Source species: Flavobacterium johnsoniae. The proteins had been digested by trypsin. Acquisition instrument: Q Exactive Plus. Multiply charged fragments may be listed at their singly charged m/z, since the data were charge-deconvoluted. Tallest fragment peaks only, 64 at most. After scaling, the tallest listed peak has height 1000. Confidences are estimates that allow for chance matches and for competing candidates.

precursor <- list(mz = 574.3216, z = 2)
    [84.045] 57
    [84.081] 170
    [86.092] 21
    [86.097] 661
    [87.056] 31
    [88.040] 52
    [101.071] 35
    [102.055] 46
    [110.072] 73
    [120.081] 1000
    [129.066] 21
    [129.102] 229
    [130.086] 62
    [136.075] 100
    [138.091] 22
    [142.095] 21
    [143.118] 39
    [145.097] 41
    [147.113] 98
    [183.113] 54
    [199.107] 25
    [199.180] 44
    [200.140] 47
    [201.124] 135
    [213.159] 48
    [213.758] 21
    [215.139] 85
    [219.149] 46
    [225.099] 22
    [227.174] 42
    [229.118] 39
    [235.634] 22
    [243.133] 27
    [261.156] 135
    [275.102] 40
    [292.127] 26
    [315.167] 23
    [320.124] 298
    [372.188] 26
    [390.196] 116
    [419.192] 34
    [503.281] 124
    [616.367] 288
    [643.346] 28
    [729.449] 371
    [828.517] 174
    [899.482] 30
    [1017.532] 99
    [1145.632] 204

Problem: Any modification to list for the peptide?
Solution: Modifications to report: none.

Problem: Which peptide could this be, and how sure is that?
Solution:
* DGFVLLIEGGK 99%

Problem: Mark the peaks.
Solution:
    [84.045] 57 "imm E-18"
    [84.081] 170 "imm K-17"
    [86.092] 21 "n/a"
    [86.097] 661 "imm L/I"
    [87.056] 31 "n/a"
    [88.040] 52 "a1"
    [101.071] 35 "n/a"
    [102.055] 46 "imm E"
    [110.072] 73 "n/a"
    [120.081] 1000 "imm F"
    [129.066] 21 "n/a"
    [129.102] 229 "y1-18"
    [130.086] 62 "y1-17"
    [136.075] 100 "n/a"
    [138.091] 22 "n/a"
    [142.095] 21 "n/a"
    [143.118] 39 "n/a"
    [145.097] 41 "n/a"
    [147.113] 98 "y1"
    [183.113] 54 "n/a"
    [199.107] 25 "n/a"
    [199.180] 44 "int(LL-28)"
    [200.140] 47 "n/a"
    [201.124] 135 "n/a"
    [213.159] 48 "int(VL)"
    [213.758] 21 "n/a"
    [215.139] 85 "int(IE-28)"
    [219.149] 46 "n/a"
    [225.099] 22 "n/a"
    [227.174] 42 "int(LL)"
    [229.118] 39 "n/a"
    [235.634] 22 "n/a"
    [243.133] 27 "int(IE)"
    [261.156] 135 "y3"
    [275.102] 40 "n/a"
    [292.127] 26 "a3"
    [315.167] 23 "n/a"
    [320.124] 298 "b3"
    [372.188] 26 "y4-18"
    [390.196] 116 "y4"
    [419.192] 34 "b4"
    [503.281] 124 "y5"
    [616.367] 288 "y6"
    [643.346] 28 "n/a"
    [729.449] 371 "y7"
    [828.517] 174 "y8"
    [899.482] 30 "n/a"
    [1017.532] 99 "n/a"
    [1145.632] 204 "n/a"

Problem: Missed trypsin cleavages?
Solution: None.

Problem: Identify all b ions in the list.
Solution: b3 and b4.

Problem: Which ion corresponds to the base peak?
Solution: m/z 120.081 is imm F: the immonium ion of phenylalanine.